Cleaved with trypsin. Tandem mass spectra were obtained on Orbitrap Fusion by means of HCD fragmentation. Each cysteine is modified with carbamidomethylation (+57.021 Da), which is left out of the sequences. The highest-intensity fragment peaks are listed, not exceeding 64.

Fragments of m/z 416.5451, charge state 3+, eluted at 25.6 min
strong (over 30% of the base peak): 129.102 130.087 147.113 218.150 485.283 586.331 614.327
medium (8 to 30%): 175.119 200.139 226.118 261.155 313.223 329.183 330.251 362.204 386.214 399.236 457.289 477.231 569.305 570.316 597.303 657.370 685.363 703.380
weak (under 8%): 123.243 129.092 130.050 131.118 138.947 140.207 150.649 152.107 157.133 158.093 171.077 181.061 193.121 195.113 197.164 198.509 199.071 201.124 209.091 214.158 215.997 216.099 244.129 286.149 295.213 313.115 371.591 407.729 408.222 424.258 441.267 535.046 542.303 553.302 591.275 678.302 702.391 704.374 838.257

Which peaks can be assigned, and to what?
y1-18 = 129.102; y1 = 147.113; y1-17 = 130.087; b3 = 313.223; y4 = 477.231; y2 = 261.155; b2 = 200.139; y3 = 362.204; b6^2 = 329.183; y6 = 678.302; b3-18 = 295.213; b4-17 = 424.258; b5-17 = 553.302; y5 = 591.275; y2-17 = 244.129

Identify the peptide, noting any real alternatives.
- KAIQESNDTNK, 99%

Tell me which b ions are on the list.
b2, b3 and b6.

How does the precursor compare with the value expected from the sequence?
Taking 416.5457 as the calculated m/z, the error equals -1.5 ppm.